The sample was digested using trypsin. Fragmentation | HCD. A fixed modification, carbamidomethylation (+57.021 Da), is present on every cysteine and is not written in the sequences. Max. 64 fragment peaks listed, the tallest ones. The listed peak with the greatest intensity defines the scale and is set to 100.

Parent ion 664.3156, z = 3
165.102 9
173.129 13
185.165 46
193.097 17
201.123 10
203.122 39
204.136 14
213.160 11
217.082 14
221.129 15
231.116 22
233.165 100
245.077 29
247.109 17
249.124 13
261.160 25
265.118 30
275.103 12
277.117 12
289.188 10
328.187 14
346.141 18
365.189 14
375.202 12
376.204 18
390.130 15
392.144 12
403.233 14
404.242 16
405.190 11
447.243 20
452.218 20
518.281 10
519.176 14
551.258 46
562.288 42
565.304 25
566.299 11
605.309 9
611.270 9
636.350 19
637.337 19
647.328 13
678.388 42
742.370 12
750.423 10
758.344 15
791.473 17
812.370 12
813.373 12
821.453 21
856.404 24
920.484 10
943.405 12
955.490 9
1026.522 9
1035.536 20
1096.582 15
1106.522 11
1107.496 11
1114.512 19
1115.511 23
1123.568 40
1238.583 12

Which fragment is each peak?
ion	m/z
y2	204.136
y5	605.309
y6	742.370
y7	856.404
y8	955.490
y9	1026.522
y10	1123.568
y10²⁺	562.288
y11	1238.583
b2	261.160
y10-NH3	1106.522
a2	233.165

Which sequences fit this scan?
FLDTFEDPAVNHTNWGK
Posterior probability: 99%

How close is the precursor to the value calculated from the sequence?
We calculate m/z 664.3146, so the error is +1.4 ppm.

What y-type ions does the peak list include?
y2, y5, y6, y7, y8, y9, y10 and y11.

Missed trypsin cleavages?
No missed cleavages.

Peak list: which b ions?
b2.